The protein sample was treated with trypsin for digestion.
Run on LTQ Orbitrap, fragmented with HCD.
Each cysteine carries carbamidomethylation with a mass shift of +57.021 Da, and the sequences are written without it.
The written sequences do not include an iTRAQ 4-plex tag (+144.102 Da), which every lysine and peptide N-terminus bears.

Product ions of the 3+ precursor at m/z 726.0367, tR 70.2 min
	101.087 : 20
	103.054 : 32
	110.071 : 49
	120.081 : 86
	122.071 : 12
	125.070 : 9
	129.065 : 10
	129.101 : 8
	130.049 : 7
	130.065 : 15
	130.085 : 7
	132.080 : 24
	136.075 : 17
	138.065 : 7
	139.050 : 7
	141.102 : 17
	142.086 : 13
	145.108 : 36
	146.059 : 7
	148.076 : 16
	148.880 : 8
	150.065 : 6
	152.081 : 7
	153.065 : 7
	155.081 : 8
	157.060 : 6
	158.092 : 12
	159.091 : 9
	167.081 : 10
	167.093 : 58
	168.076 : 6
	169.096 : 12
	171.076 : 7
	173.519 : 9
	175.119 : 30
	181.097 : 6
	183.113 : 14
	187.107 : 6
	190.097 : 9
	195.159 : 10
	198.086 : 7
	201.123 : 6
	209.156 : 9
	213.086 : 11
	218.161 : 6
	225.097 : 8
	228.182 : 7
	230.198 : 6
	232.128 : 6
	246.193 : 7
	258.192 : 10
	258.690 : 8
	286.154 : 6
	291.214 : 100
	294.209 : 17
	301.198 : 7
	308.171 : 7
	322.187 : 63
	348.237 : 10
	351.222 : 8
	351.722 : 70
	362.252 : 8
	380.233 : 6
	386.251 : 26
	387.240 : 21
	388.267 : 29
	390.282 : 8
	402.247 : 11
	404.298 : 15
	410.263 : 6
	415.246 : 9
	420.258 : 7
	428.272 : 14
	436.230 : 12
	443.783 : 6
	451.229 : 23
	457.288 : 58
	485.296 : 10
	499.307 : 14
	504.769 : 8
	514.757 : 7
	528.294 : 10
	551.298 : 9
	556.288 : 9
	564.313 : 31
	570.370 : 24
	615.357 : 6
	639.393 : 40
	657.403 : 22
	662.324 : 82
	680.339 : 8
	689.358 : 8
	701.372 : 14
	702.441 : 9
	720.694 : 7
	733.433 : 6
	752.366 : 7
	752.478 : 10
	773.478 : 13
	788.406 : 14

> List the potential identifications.
IQALSLCSDQQSHLEFR
Probability correct: 99%
Next best: none

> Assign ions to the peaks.
120.08 immonium F; 322.19 y2; 457.29 b3; 110.07 immonium H; 639.39 b5-H2O; 145.11 tag ion; 564.31 y4; 175.12 y1; 386.25 b2; 570.37 b4; 451.23 y3; 657.40 b5; 788.41 y6; 701.37 y5; 158.09 y1-NH3; 258.19 b1; 752.48 b6-H2O; 230.20 a1

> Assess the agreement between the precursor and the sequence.
A theoretical m/z of 726.0361 puts the error at +0.8 ppm.

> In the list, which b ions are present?
b1, b2, b3, b4 and b5.

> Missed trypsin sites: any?
Zero.

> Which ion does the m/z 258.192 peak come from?
What appears at m/z 258.192 is b1, namely the first residue (I), charge 1+.